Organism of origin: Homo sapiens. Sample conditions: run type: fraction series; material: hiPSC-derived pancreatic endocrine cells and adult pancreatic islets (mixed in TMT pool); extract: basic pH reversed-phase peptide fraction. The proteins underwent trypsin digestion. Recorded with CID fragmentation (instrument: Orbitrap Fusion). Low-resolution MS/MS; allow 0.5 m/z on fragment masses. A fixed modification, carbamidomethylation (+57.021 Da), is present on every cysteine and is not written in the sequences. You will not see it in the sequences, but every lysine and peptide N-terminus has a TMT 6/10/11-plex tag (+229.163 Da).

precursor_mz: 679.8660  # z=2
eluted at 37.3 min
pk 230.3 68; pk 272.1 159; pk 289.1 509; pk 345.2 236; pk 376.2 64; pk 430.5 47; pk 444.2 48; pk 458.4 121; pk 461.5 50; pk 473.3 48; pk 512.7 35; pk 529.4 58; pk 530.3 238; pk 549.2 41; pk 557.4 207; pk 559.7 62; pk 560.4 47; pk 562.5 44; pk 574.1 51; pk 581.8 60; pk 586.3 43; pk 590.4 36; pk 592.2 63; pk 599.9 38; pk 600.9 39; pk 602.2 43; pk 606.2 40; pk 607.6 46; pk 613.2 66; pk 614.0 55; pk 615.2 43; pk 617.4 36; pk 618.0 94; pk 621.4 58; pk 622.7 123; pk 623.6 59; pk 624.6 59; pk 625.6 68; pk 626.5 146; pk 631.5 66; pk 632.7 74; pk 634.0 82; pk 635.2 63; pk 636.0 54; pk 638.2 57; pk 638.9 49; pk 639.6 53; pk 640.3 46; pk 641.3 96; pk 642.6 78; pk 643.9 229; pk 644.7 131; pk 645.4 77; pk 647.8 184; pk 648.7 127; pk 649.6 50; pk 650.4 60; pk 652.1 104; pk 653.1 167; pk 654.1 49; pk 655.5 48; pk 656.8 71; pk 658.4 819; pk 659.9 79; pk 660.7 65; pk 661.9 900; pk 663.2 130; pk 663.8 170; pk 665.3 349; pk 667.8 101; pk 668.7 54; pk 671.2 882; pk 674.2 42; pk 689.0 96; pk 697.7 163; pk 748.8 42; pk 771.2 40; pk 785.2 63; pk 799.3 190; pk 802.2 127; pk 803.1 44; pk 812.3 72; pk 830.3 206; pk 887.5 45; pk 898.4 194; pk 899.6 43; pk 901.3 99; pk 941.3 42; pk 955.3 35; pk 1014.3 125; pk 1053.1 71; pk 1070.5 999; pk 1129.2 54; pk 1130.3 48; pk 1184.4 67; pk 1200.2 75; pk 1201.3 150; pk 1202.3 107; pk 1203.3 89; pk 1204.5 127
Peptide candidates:
1) DIVNQVGDNR (prob. 0.99)
Share of listed intensity explained: 25% | Taxon: Homo sapiens | Stretches of unproven order: N4-Q5, G7-D8
Ions assigned: 289.1 (y2), 345.2 (b1), 458.4 (b2), 529.4 (a3), 557.4 (b3), 653.1 (b4-H2O), 799.3 (b5), 802.2 (y7), 803.1 (y7 13C), 898.4 (b6), 901.3 (y8), 1014.3 (y9), 1070.5 (b8), 1184.4 (b9)